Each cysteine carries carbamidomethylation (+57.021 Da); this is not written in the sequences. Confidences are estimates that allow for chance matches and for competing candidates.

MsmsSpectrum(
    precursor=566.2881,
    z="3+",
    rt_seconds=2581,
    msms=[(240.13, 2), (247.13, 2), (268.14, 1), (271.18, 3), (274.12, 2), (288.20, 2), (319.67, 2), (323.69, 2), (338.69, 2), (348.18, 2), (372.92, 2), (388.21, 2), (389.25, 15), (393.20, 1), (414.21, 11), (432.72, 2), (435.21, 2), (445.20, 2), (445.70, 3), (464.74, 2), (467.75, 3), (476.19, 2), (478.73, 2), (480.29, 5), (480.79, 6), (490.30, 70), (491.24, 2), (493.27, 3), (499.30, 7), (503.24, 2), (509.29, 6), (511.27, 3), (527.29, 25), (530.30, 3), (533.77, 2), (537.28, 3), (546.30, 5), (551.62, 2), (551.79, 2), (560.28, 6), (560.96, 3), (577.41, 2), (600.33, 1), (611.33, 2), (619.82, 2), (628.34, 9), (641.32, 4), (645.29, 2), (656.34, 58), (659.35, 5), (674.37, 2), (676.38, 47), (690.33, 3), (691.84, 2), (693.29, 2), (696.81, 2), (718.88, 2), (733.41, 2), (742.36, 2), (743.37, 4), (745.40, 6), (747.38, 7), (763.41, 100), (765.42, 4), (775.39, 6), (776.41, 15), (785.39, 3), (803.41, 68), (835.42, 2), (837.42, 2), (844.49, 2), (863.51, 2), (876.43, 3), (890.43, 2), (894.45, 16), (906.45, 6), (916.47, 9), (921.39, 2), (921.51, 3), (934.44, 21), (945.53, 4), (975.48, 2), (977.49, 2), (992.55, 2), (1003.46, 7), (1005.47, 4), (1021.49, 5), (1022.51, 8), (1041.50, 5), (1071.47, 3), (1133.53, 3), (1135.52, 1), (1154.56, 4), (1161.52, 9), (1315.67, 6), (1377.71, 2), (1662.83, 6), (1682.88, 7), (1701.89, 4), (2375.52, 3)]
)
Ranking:
#1 ERQIEFMSWTTLR 0.99
PTMs: none; Elemental formula: C75H117N21O22S; Monoisotopic mass: 1695.8403 Da; Error: +1.3 ppm; Explained intensity: 66%; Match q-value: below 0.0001
Fragment matches: 763.41 = y6, 490.30 = y4, 803.41 = b6, 656.34 = b5, 676.38 = y5, 527.29 = b4, 934.44 = b7, 894.45 = y7, 389.25 = y3, 414.21 = b3, 628.34 = a5, 499.30 = a4, 560.28 = prec-H2O 3+, 509.29 = b4-H2O, 745.40 = y6-H2O, 659.35 = y5-NH3, 1021.49 = b8, 785.39 = b6-H2O, 271.18 = y2-NH3, 319.67 = b5-H2O 2+, 338.69 = y5 2+, 288.20 = y2, 268.14 = b2-H2O, 393.20 = b6-H2O 2+

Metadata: organism=Flavobacterium johnsoniae. The protein sample was treated with trypsin for digestion. Acquisition was done on timsTOF Pro.